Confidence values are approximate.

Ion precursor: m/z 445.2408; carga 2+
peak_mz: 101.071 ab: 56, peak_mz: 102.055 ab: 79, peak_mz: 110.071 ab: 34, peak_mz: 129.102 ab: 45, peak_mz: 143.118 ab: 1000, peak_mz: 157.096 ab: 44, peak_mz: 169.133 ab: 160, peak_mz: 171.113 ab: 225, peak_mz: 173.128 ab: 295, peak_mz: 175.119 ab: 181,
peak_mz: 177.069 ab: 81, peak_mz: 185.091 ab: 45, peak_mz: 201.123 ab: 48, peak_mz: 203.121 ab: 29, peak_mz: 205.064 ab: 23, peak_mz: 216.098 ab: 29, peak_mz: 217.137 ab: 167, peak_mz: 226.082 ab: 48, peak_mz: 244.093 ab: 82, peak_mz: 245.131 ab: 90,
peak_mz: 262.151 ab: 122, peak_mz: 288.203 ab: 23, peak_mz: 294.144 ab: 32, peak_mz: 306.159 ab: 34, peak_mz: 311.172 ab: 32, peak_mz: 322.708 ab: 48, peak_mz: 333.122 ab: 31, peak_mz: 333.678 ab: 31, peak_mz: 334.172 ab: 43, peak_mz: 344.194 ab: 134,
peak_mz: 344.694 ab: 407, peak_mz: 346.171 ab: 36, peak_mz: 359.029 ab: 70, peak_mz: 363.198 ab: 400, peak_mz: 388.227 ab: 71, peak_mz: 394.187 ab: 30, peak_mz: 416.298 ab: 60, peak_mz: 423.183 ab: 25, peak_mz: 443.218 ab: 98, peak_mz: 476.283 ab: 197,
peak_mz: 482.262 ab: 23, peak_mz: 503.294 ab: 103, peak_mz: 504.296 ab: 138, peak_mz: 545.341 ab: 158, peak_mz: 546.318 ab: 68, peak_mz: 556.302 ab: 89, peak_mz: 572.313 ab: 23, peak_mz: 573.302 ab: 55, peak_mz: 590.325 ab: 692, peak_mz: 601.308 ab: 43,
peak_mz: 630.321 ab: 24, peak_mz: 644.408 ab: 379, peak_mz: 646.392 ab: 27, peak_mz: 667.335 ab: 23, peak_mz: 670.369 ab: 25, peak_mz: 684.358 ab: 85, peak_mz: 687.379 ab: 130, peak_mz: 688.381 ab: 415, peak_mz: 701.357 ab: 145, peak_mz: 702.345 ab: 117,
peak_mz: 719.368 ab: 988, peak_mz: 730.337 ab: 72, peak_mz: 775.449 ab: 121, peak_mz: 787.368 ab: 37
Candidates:
#1 GIENITSR | high
Modified residues: none
Monoisotopic mass: 888.4665 Da
Share of listed intensity explained: 51%
Bonds covered: 6 of 7
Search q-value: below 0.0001
Organism: Akkermansia muciniphila
Precursor neutral mass: 888.467 Da
Order not fixed by the main ion series: G1-I2
Annotated peaks: E immonium = 102.055, a2 = 143.118, b2 = 171.113, y1 = 175.119, EN-CO internal = 216.098, EN-H2O internal = 226.082, EN internal = 244.093, y2 = 262.151, y3-NH3 = 346.171, y3 = 363.198, y4 = 476.283, y5-H2O = 572.313, y5-NH3 = 573.302, y5 = 590.325, y6-H2O = 701.357, y6-NH3 = 702.345, y6 = 719.368
Probable co-eluting peptide: LMVEKLR (2+), giving b2 = 245.131, y2 = 288.203, y3 = 416.298, y4 = 545.341, y5 = 644.408, y6 = 775.449

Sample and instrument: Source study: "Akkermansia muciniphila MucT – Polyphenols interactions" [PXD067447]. This sample is of Akkermansia muciniphila ATCC BAA-835 origin. Sample conditions: strain: MucT (ATCC BAA-835); material: cells; medium: basal medium; treatment: vehicle control; time: 21 h. Protease for the digest: trypsin. Acquired on Orbitrap Exploris 480 with HCD.